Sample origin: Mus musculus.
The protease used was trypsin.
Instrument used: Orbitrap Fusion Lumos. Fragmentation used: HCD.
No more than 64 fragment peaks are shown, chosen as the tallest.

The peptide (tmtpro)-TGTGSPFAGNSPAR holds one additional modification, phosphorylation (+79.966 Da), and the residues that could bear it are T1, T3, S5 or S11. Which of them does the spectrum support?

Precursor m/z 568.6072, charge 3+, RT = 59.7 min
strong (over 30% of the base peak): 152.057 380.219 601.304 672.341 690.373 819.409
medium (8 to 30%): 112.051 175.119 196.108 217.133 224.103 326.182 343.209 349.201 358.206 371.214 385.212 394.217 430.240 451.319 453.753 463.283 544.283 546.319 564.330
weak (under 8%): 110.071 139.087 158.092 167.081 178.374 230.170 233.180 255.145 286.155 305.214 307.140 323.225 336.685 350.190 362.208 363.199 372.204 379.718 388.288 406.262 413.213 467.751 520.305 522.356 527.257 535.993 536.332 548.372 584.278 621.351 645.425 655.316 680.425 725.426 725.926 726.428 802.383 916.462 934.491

A fit to b3+ at 564.330 and b4+ at 621.351 is obtained with S5 and not with T3. ion(s): b2+ at 463.283, b3+ at 564.330 and b4+ at 621.351 | fits: S5 | does not fit: T1. There is a fit between y6+ at 601.304, y7+ at 672.341 and y8+ at 819.409 and S5, and none between y6+ at 601.304, y7+ at 672.341 and y8+ at 819.409 and S11. Site: S5. Peptide: (tmtpro)-TGTGS(ph)PFAGNSPAR.

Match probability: 0.99
Peak identities: 175.119 [y1+], 343.209 [y3+], 430.240 [y4+], 544.283 [y5+], 601.304 [y6+], 672.341 [y7+], 819.409 [y8+], 916.462 [y9+], 406.262 [b1+], 463.283 [b2+], 564.330 [b3+], 621.351 [b4+], 158.092 [y1-NH3+], 326.182 [y3-NH3+], 413.213 [y4-NH3+], 527.257 [y5-NH3+], 584.278 [y6-NH3+], 655.316 [y7-NH3+], 802.383 [y8-NH3+], 546.319 [b3-H2O+], 690.373 [b5-H3PO4+], 934.491 [b7-H3PO4+], 536.332 [a3+], 305.214 [cleaved tag]